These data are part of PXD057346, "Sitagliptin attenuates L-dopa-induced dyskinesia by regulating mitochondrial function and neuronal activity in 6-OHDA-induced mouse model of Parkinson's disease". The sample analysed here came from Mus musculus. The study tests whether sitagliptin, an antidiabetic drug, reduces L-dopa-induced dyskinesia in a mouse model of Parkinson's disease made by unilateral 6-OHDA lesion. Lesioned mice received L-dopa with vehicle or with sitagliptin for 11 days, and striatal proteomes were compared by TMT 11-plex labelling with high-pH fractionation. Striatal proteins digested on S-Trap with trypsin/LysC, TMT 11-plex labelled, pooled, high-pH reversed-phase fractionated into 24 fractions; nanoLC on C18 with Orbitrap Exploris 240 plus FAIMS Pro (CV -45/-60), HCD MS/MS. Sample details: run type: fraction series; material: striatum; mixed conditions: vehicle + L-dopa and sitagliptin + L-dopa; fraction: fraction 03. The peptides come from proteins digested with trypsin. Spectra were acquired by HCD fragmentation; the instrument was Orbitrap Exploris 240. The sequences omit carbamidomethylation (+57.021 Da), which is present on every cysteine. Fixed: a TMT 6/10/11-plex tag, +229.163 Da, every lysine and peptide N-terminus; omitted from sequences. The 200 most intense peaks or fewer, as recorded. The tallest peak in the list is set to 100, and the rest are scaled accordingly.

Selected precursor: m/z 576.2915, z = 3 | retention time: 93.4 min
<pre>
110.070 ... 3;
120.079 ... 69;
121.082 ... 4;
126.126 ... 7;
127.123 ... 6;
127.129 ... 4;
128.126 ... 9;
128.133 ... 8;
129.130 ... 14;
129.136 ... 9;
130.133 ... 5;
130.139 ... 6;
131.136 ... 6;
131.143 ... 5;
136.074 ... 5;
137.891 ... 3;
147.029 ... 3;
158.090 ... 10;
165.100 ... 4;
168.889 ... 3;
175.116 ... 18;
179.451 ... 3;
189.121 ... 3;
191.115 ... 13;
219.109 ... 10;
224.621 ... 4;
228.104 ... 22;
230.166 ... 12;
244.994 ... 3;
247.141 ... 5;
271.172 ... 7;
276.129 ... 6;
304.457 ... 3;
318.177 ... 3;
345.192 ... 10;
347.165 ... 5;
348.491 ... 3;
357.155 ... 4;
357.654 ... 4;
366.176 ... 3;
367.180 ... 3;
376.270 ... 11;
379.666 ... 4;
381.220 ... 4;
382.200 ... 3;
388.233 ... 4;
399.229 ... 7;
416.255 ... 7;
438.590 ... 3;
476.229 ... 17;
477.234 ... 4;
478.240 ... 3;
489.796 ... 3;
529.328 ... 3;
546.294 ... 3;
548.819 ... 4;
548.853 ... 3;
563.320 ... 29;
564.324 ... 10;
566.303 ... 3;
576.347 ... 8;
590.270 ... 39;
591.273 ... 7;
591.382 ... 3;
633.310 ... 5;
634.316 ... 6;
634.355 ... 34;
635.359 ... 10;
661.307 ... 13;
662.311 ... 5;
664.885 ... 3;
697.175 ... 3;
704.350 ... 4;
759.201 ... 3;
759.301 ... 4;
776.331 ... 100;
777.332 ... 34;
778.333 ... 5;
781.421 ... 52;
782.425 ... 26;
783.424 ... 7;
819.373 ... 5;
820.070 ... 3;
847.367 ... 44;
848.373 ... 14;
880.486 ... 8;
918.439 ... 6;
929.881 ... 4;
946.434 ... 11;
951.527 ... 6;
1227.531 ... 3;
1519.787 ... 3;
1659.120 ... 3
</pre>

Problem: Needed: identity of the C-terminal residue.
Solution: Arginine (R)

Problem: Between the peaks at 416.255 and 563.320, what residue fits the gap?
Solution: The match is phenylalanine (F): gap 147.065, residue mass 147.068.

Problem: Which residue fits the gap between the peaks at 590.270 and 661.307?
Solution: Taking the difference yields 71.037, in agreement with alanine (A), residue mass 71.037.

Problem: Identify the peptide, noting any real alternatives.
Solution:
1. DMNADAVFAFQLR | secure

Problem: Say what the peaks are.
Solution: 776.331 -> b5, 120.079 -> immonium F, 781.421 -> y6, 847.367 -> b6, 590.270 -> b3, 777.332 -> b5 iso1, 634.355 -> y5, 563.320 -> y4, 782.425 -> y6 iso1, 175.116 -> y1, 476.229 -> b2, 848.373 -> b6 iso1, 129.130 -> reporter ion, 191.115 -> int. FA-CO, 661.307 -> b4, 230.166 -> cleaved tag, 946.434 -> b7, 564.324 -> y4 iso1, 158.090 -> y1-NH3, 219.109 -> int. FA, 345.192 -> b1, 635.359 -> y5 iso1, 129.136 -> reporter ion, 128.126 -> reporter ion, 128.133 -> reporter ion, 880.486 -> y7, 416.255 -> y3, 591.273 -> b3 iso1, 271.172 -> y2-NH3, 783.424 -> y6 iso2, 399.229 -> y3-NH3, 126.126 -> reporter ion, 127.123 -> reporter ion, 130.139 -> reporter ion, 918.439 -> a7, 276.129 -> int. FQ, 951.527 -> y8, 131.136 -> reporter ion, 662.311 -> b4 iso1, 130.133 -> reporter ion, 131.143 -> reporter ion, 347.165 -> int. AFQ, 819.373 -> a6, 778.333 -> b5 iso2, 633.310 -> a4, 247.141 -> int. VF, 127.129 -> reporter ion, 121.082 -> immonium F iso1, 759.301 -> b5-NH3, 477.234 -> b2 iso1, 318.177 -> int. AVF, 546.294 -> y4-NH3, 366.176 -> int. FAF